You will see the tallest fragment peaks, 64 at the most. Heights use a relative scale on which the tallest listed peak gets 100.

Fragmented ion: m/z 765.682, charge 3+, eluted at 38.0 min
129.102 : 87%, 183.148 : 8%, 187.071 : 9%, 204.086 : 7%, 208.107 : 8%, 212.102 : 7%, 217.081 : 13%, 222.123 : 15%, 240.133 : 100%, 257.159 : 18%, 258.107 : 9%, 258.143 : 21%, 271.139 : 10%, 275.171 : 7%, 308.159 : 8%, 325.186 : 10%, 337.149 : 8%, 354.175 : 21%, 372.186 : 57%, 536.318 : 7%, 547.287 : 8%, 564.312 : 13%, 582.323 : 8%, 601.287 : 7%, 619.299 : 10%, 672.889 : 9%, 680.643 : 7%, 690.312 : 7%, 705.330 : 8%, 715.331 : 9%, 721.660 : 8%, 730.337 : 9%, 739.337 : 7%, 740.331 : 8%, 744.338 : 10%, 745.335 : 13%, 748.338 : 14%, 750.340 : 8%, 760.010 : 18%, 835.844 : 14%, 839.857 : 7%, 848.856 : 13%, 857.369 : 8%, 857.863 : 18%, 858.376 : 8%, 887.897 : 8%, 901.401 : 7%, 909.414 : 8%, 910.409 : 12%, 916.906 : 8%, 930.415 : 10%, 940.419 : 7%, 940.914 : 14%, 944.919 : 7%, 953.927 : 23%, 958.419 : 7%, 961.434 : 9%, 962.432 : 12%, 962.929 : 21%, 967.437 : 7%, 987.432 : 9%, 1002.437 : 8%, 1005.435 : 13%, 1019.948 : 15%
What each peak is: y3 +PQE-[-0.9840] at 372.186, y7 at 901.401, y8 +T at 1002.437, y15 2+ at 857.369, b2 +KE at 258.143, b17 2+ at 962.432, y2-NH3 at 258.107, y3-H2O at 354.175, y15-NH3 2+ at 848.856, b2-H2O at 240.133, b9-H2O at 940.419, b17-NH3 2+ at 953.927, precursor-NH3 3+ at 760.010, b17 2+ 13C at 962.929
Candidates:
#1 KEPRAGSCETSFTEDREPQE-[-0.9840] (prob. 90%)
Mods: amidation on the C-terminus
Molecular formula: C93H147N29O37S
Monoisotopic mass: 2294.0233 Da
Source protein: Synapse differentiation-inducing gene protein 1-like (SYNDIG1L, A6NDD5)
Residues: 80-99
Precursor neutral mass: 2294.024 Da
Order not fixed by the main ion series: K1-E2, P3-A5, G6-F12, E14-E17, P18-E20

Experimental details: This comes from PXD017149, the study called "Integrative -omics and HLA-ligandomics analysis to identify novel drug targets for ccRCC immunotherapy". Derived from Homo sapiens. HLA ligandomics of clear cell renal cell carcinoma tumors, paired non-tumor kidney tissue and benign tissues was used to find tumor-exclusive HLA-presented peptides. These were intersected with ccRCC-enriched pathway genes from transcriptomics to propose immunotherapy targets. Conditions of this sample: material: tumor tissue; clinical group: clear cell renal cell carcinoma; extract: HLA class II peptides (Tü39 and L243 immunoprecipitation). Which protease was used? None; the peptides were measured undigested. Data were collected with HCD fragmentation on LTQ Orbitrap.